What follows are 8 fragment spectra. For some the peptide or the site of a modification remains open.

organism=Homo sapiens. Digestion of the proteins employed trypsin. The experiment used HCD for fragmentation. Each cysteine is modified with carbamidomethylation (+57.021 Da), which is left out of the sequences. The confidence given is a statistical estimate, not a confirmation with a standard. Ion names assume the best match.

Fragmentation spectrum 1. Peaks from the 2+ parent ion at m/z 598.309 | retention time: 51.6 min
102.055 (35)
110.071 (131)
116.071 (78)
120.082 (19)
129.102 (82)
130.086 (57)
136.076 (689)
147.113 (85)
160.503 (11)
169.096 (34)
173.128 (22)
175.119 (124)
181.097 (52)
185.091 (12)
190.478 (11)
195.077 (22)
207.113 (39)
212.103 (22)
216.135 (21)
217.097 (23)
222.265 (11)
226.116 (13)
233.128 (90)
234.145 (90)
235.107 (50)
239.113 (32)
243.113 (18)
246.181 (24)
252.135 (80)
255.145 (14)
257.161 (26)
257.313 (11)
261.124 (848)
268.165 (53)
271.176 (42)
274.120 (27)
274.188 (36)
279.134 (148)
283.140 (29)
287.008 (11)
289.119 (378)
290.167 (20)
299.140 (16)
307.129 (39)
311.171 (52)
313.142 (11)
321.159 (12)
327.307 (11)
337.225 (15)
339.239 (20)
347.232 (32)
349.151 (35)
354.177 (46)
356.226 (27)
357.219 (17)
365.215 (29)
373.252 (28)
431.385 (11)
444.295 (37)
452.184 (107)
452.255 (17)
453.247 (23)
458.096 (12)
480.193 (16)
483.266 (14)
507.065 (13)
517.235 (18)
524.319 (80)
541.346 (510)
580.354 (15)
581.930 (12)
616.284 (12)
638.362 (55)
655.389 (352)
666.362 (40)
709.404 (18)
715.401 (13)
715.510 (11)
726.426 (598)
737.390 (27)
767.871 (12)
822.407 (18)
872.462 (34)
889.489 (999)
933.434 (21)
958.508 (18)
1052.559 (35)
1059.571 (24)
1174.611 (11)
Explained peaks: 116.071 is a_1, 136.076 is Y immonium, 169.096 is int PA, 175.119 is y_1, 207.113 is int YA-CO, 212.103 is int NP, 235.107 is int YA, 257.161 is y_2-NH3, 268.165 is int PAV, 271.176 is y_5(2+), 274.188 is y_2, 279.134 is a_2, 283.140 is int ANP, 289.119 is b_2-H2O, 307.129 is b_2, 349.151 is int YAN, 354.177 is int ANPA, 356.226 is y_3-NH3, 373.252 is y_3, 444.295 is y_4, 452.184 is b_3-H2O, 524.319 is y_5-NH3, 541.346 is y_5, 638.362 is y_6-NH3, 655.389 is y_6, 709.404 is y_7-NH3, 726.426 is y_7, 872.462 is y_8-NH3, 889.489 is y_8, 1052.559 is y_9
Sequence: [Acetyl]-TYYANPAVVR
Certainty: very strong, 99%

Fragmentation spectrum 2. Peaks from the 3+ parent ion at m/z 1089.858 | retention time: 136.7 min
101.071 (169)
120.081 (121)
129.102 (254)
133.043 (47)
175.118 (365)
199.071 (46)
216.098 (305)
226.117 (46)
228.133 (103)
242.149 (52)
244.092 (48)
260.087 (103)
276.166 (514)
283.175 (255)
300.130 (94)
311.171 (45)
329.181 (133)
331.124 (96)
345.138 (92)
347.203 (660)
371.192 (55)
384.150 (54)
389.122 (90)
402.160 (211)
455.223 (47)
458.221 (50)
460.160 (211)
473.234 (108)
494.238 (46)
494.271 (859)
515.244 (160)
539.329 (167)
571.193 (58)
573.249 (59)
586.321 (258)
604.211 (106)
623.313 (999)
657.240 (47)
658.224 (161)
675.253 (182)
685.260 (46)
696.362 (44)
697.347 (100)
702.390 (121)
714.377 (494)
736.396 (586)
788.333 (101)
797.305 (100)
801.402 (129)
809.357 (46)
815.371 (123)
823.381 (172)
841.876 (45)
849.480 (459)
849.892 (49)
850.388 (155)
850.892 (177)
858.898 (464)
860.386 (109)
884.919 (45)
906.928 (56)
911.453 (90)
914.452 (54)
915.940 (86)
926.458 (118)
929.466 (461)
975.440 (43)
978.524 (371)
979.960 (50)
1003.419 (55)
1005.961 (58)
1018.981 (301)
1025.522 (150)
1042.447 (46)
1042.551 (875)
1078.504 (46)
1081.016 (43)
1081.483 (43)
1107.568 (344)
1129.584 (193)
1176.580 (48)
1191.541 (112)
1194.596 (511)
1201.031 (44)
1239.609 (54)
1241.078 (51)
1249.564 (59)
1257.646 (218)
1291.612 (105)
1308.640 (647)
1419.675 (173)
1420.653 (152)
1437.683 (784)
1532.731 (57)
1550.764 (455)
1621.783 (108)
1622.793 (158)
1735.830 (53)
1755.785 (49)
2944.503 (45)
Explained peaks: 101.071 is Q immonium, 120.081 is F immonium, 133.043 is C(cam) immonium, 175.118 is y_1, 216.098 is int SQ, 242.149 is int LQ, 244.092 is int EN, 276.166 is y_2, 300.130 is int NNA, 311.171 is int LQS-H2O, 329.181 is int LQS, 331.124 is int ENS, 345.138 is int SQE, 347.203 is y_3, 371.192 is int QEL, 389.122 is int CNN, 455.223 is b_4-H2O, 458.221 is int SQEL, 460.160 is int CNNA, 473.234 is b_4, 494.271 is y_4, 586.321 is b_5, 623.313 is y_5, 696.362 is b_6-H2O, 697.347 is b_6-NH3, 714.377 is b_6, 736.396 is y_6, 801.402 is b_7, 823.381 is b_14(2+), 849.480 is y_7, 849.892 is b_15-H2O(2+), 850.388 is b_15-NH3(2+), 850.892 is b_15-NH3(2+)+i, 858.898 is b_15(2+), 906.928 is b_16-NH3(2+), 911.453 is b_8-H2O, 929.466 is b_8, 978.524 is y_8, 979.960 is b_17(2+), 1025.522 is b_9-NH3, 1042.551 is b_9, 1107.568 is y_9, 1129.584 is b_10, 1176.580 is y_10-H2O, 1194.596 is y_10, 1201.031 is b_21-NH3(2+), 1257.646 is b_11, 1291.612 is y_11-NH3, 1308.640 is y_11, 1419.675 is y_12-H2O, 1420.653 is y_12-NH3, 1437.683 is y_12, 1550.764 is y_13, 1735.830 is y_15
Sequence: KSQELQSQISQCNNALENSEELLEFATR via the M+1 peak
Certainty: strong, 90%

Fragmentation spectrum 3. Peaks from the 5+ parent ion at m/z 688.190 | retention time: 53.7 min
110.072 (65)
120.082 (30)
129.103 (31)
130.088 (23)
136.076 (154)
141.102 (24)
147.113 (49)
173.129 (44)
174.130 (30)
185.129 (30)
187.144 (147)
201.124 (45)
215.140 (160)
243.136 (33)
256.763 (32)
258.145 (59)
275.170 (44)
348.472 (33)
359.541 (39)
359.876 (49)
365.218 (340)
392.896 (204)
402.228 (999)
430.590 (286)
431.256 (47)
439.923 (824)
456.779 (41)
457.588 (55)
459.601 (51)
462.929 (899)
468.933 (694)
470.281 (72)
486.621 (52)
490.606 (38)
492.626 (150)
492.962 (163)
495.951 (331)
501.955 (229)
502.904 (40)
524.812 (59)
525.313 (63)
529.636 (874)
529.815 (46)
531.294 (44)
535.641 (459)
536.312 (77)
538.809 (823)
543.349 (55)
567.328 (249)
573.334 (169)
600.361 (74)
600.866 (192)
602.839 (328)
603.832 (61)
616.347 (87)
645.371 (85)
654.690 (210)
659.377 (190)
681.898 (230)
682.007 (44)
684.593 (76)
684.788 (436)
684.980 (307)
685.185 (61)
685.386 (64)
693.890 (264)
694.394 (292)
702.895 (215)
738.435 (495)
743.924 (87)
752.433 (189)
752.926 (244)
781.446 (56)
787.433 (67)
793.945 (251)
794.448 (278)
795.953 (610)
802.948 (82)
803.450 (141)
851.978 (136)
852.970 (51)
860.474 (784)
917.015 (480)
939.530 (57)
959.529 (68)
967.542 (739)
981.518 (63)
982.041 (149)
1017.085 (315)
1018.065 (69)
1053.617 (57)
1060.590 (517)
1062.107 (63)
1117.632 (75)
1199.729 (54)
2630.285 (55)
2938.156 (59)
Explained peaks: 110.072 is H immonium, 129.103 is y_1-H2O, 130.088 is y_1-NH3, 136.076 is Y immonium, 147.113 is y_1, 173.129 is int LS-CO, 185.129 is int LA, 187.144 is int TL-CO, 201.124 is int LS, 215.140 is int TL, 243.136 is int LE, 258.145 is y_2-NH3, 275.170 is y_2, 359.541 is b_9(3+), 359.876 is b_9(3+)+i, 402.228 is b_10(3+), 439.923 is b_11(3+), 468.933 is b_12(3+), 470.281 is b_8(2+), 492.626 is y_13(3+), 492.962 is y_13(3+)+i, 501.955 is b_13(3+), 535.641 is b_14(3+), 538.809 is b_9(2+), 543.349 is y_10(2+), 573.334 is b_15(3+), 600.361 is y_11(2+), 602.839 is b_10(2+), 616.347 is b_16(3+), 645.371 is y_17(3+), 654.690 is b_17(3+), 659.377 is b_11(2+), 681.898 is y_12(2+), 684.593 is p-H2O(5+), 684.788 is p-NH3(5+), 693.890 is b_12-H2O(2+), 694.394 is b_12-H2O(2+)+i, 702.895 is b_12(2+), 738.435 is y_13(2+), 743.924 is b_13-NH3(2+), 752.433 is b_13(2+), 787.433 is y_14-NH3(2+), 793.945 is b_14-H2O(2+), 794.448 is b_14-NH3(2+), 795.953 is y_14(2+), 802.948 is b_14(2+), 803.450 is b_14(2+)+i, 860.474 is y_15(2+), 917.015 is y_16(2+), 967.542 is y_17(2+), 1017.085 is y_18(2+), 1060.590 is y_19(2+), 1199.729 is y_11
Sequence: ERRGKNVVHQLSVTLEDLYNGATRKLALQK
Certainty: very strong, 99%

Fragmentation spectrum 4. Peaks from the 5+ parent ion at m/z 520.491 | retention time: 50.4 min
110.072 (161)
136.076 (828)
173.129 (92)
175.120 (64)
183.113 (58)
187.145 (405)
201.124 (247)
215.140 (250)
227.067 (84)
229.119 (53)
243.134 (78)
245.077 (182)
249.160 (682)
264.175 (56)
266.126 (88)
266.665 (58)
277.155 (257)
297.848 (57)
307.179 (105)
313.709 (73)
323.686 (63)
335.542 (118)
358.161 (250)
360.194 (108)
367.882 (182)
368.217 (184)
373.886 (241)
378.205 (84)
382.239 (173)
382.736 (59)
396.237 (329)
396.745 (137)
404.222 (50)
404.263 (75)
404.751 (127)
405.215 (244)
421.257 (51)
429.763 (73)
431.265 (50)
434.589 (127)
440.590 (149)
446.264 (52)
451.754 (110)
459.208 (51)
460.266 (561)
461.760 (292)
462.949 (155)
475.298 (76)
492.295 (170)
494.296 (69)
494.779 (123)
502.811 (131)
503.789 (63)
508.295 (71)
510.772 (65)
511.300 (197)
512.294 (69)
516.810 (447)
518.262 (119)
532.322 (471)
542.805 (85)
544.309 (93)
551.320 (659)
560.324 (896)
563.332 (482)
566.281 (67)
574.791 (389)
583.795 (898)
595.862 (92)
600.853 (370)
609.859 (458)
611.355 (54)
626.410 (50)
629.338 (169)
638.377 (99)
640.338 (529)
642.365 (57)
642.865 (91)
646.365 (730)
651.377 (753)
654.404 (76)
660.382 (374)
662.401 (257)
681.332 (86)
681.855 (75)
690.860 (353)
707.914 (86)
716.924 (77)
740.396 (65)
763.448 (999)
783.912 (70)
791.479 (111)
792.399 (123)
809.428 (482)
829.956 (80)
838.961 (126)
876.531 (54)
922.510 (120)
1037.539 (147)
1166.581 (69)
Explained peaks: 110.072 is H immonium, 136.076 is Y immonium, 173.129 is int LS-CO, 183.113 is int LS-H2O, 187.145 is int TL-CO, 201.124 is int LS, 215.140 is int TL, 227.067 is int ED-H2O, 229.119 is int DL, 243.134 is int LE, 245.077 is int ED, 249.160 is int LY-CO, 266.126 is int HQ, 266.665 is y_5(2+), 277.155 is int LY, 307.179 is b_8(3+), 323.686 is y_6(2+), 358.161 is int LED, 373.886 is b_10(3+), 396.237 is b_7(2+), 404.263 is y_3, 405.215 is y_7(2+), 440.590 is b_12(3+), 451.754 is b_8-NH3(2+), 459.208 is int TLED, 460.266 is b_8(2+), 461.760 is y_8(2+), 475.298 is y_4, 508.295 is b_9-NH3(2+), 516.810 is b_9(2+), 532.322 is y_5, 551.320 is b_10-H2O(2+), 560.324 is b_10(2+), 574.791 is y_10-H2O(2+), 583.795 is y_10(2+), 600.853 is b_11-H2O(2+), 609.859 is b_11(2+), 626.410 is a_6, 629.338 is y_6-NH3, 640.338 is y_11(2+), 646.365 is y_6, 651.377 is b_12-H2O(2+), 654.404 is b_6, 660.382 is b_12(2+), 681.855 is y_12-H2O(2+), 690.860 is y_12(2+), 707.914 is b_13-H2O(2+), 716.924 is b_13(2+), 740.396 is y_13(2+), 783.912 is y_14(2+), 792.399 is y_7-NH3, 809.428 is y_7, 829.956 is b_15-H2O(2+), 838.961 is b_15(2+), 922.510 is y_8, 1037.539 is y_9, 1166.581 is y_10
Sequence: RGKNVVHQLSVTLEDLYNGATRK
Certainty: very strong, 99%

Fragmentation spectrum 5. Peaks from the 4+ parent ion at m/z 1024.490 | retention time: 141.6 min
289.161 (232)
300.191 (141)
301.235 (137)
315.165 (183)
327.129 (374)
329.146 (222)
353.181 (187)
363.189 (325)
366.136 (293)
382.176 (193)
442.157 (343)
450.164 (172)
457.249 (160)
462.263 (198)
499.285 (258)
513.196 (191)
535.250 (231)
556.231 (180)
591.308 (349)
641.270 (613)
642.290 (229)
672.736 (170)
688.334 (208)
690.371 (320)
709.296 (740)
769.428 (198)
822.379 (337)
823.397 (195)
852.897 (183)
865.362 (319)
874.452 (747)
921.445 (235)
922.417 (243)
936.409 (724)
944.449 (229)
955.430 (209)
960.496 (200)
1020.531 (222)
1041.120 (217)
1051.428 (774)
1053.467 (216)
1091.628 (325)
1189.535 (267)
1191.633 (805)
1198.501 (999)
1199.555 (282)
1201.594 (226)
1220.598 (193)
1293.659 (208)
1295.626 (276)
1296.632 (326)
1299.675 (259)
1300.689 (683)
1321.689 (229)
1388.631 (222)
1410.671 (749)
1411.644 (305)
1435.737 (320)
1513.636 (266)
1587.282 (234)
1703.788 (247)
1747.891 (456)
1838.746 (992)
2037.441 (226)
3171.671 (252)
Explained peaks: 315.165 is int SVQ, 327.129 is int PND, 363.189 is y_3, 442.157 is int PNDD, 513.196 is int PNDDA, 641.270 is y_5, 865.362 is y_7, 936.409 is y_8, 1051.428 is y_9, 1198.501 is y_10, 1295.626 is b_12, 1296.632 is b_12+i, 1838.746 is y_16
Sequence: LVLGTHTSDEQNHLVIASVQLPNDDAQFDASHYDSEK via the M+1 peak
Certainty: weak, 60%

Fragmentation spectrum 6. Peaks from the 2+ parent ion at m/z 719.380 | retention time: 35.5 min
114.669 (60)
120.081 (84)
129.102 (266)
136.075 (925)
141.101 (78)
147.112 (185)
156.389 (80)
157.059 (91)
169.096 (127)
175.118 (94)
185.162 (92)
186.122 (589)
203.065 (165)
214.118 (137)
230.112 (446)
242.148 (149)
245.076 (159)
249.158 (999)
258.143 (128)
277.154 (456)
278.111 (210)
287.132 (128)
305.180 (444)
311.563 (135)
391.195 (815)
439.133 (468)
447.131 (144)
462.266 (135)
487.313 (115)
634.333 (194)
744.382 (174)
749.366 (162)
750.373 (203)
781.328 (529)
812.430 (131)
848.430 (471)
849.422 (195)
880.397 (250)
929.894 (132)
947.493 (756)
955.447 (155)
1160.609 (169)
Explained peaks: 129.102 is y_1-H2O, 136.075 is Y immonium, 147.112 is y_1, 186.122 is y_2-H2O, 214.118 is int NV, 249.158 is a_2, 258.143 is int VTG, 277.154 is b_2, 278.111 is int YN, 305.180 is y_3, 391.195 is b_3, 634.333 is y_6, 749.366 is y_7, 750.373 is y_7+i, 848.430 is y_8, 947.493 is y_9, 1160.609 is y_11
Sequence: LYNVVVDTEVTGK via the M+1 peak
Certainty: strong, 90%

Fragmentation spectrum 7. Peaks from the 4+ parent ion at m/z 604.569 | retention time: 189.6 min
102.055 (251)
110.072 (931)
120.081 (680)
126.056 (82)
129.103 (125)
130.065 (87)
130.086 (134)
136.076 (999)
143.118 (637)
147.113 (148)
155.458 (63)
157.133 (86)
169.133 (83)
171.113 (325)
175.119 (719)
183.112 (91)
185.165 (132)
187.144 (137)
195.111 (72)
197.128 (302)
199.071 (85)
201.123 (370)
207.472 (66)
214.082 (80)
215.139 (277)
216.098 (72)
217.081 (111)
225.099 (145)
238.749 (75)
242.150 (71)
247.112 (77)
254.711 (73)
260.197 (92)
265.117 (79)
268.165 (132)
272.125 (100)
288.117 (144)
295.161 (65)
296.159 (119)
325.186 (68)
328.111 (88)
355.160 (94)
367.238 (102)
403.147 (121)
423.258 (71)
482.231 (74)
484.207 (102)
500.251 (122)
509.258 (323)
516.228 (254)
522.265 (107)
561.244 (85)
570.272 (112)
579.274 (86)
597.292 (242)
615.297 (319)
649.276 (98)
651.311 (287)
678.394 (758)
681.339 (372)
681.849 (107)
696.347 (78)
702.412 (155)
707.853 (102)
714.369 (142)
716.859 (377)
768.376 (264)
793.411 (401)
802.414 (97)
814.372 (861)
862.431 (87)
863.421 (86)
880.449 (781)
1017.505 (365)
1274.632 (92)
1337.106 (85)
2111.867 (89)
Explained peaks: 102.055 is E immonium, 110.072 is H immonium, 120.081 is F immonium, 143.118 is int GI-CO, 171.113 is int GI, 175.119 is y_1, 183.112 is int SL-H2O, 187.144 is a_2, 197.128 is b_2-H2O, 201.123 is int SL, 215.139 is b_2, 225.099 is int HS, 242.150 is int GIA, 272.125 is int GDV, 288.117 is int TEG, 403.147 is int TEGD, 500.251 is y_9-H2O(2+), 509.258 is y_9(2+), 516.228 is b_5, 597.292 is b_6-H2O, 615.297 is b_6, 678.394 is y_6, 681.339 is y_13(2+), 696.347 is b_7-H2O, 707.853 is y_14-H2O(2+), 714.369 is b_7, 716.859 is y_14(2+), 793.411 is y_7, 862.431 is y_8-H2O, 863.421 is y_8-NH3, 880.449 is y_8, 1017.505 is y_9, 1274.632 is y_12
Sequence: ITEGDVVVGIASSGLHSN[Deamidated]GFSLVR
Certainty: very strong, 99%

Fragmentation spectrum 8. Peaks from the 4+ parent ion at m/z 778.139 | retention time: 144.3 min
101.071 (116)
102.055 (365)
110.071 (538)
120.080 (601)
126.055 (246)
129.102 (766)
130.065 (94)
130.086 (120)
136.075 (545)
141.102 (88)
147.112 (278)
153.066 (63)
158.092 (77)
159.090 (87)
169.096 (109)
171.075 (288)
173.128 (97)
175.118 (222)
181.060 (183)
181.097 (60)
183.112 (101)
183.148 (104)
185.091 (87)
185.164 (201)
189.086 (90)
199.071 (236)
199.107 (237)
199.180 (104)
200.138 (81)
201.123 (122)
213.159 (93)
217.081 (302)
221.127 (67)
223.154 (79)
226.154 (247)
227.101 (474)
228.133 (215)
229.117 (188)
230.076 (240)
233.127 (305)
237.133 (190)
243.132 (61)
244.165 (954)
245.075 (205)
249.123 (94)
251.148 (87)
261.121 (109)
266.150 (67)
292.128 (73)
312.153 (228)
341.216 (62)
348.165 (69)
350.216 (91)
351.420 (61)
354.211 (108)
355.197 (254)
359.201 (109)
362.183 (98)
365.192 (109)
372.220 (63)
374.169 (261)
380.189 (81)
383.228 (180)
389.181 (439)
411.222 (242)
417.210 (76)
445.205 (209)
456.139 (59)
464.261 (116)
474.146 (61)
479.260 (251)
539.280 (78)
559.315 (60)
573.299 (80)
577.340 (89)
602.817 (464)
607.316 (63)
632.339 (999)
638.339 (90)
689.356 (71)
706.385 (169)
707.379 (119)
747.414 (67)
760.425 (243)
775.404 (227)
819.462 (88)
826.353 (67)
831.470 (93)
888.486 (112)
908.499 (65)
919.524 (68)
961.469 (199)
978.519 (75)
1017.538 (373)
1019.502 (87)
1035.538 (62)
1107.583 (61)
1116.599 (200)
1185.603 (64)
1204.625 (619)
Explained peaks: 101.071 is Q immonium, 102.055 is a_1, 110.071 is H immonium, 120.080 is F immonium, 129.102 is y_1-H2O, 130.086 is y_1-NH3, 136.075 is Y immonium, 141.102 is int AP-CO, 147.112 is y_1, 169.096 is int AP, 173.128 is int SI-CO, 183.112 is int SI-H2O, 185.164 is int IV-CO, 189.086 is a_2, 199.071 is b_2-H2O, 199.107 is int PE-CO, 200.138 is int AK, 201.123 is int SI, 213.159 is int IV, 217.081 is b_2, 223.154 is int HI-CO, 226.154 is y_2-H2O, 227.101 is int PE, 228.133 is int VQ, 229.117 is int EV, 230.076 is int ND, 233.127 is int PY-CO, 237.133 is int VH, 243.132 is int IE, 244.165 is y_2, 245.075 is int DE, 251.148 is int HI, 261.121 is int PY, 292.128 is int YQ, 312.153 is b_3-H2O, 341.216 is int IVQ, 350.216 is int VHI, 354.211 is y_3-H2O, 355.197 is y_3-NH3, 362.183 is int HIE-H2O, 365.192 is int QVH, 372.220 is y_3, 374.169 is int PEF, 380.189 is int HIE, 389.181 is int PYQ, 411.222 is b_4-H2O, 445.205 is int APEF, 464.261 is int VQVH, 474.146 is int DEND, 479.260 is int VHIE, 539.280 is b_5-H2O, 573.299 is int PEFAK, 602.817 is y_10(2+), 632.339 is y_5, 638.339 is y_11(2+), 760.425 is y_6, 775.404 is b_7-H2O, 831.470 is y_7, 888.486 is b_8-H2O, 1017.538 is b_9-H2O, 1035.538 is b_9, 1107.583 is y_9, 1116.599 is b_10-H2O, 1204.625 is y_10
Sequence: ESIVQVHIEVLDENDNAPEFAKPYQPK
Certainty: strong, 90%